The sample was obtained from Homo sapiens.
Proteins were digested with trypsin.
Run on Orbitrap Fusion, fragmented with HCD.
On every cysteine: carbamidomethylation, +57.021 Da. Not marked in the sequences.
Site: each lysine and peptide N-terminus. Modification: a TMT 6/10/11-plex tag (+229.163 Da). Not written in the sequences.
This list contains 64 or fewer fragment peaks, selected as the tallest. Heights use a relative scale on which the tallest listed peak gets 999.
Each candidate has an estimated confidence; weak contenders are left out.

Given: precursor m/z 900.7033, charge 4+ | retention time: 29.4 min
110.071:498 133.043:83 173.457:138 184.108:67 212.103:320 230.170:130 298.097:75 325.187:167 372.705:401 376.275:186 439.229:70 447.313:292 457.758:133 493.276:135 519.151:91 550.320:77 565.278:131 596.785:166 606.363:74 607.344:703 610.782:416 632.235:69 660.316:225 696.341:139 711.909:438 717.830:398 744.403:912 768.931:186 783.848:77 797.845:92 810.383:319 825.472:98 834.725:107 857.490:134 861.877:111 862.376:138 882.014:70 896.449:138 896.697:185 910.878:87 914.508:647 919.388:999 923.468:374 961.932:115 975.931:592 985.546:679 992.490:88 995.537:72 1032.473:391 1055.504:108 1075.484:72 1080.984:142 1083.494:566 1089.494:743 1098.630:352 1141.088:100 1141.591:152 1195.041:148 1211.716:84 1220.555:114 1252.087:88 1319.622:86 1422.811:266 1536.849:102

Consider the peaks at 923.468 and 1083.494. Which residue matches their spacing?
The spacing of 160.026 matches cysteine (C) with carbamidomethylation, whose residue mass is 160.031.

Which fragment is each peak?
* 376.275 = y1
* 447.313 = y2
* 607.344 = y3
* 744.403 = y4
* 372.705 = y4++
* 857.490 = y5
* 914.508 = y6
* 457.758 = y6++
* 985.546 = y7
* 493.276 = y7++
* 1098.630 = y8
* 1211.716 = y9
* 606.363 = y9++
* 1422.811 = y11
* 711.909 = y11++
* 1536.849 = y12
* 768.931 = y12++
* 825.472 = y13++
* 882.014 = y14++
* 1141.088 = y18++
* 696.341 = b4
* 810.383 = b5
* 923.468 = b6
* 1083.494 = b7
* 1220.555 = b8
* 610.782 = b8++
* 1319.622 = b9
* 660.316 = b9++
* 717.830 = b10++
* 797.845 = b11++
* 861.877 = b12++
* 919.388 = b13++
* 975.931 = b14++
* 1032.473 = b15++
* 1089.494 = b16++
* 1195.041 = b18++
* 910.878 = b13-NH3++
* 1080.984 = b16-NH3++
* 1055.504 = a7
* 896.449 = precursor-NH3++++
* 184.108 = internal NP-CO
* 212.103 = internal NP
* 298.097 = internal CH
* 325.187 = internal LNP
* 439.229 = internal LNPN
* 519.151 = internal DCQD
* 110.071 = imm(H)
* 133.043 = imm(C(cam))
* 230.170 = tag ion
* 862.376 = b12++ 13C
* 896.697 = precursor-NH3++++ 13C
* 1141.591 = y18++ 13C

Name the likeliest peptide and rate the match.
{"SYSENLCHVDCQDLLNPNLLAGIHCAK": 0.99}

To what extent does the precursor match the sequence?
Calculation gives m/z 900.7007, hence an error of +2.9 ppm.

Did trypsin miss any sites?
None were missed.

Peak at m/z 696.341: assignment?
m/z 696.341 is labelled b4, which refers to the first 4 residues (SYSE), charge 1+.

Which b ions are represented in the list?
b4, b5, b6, b7, b8, b9, b10, b11, b12, b13, b14, b15, b16 and b18.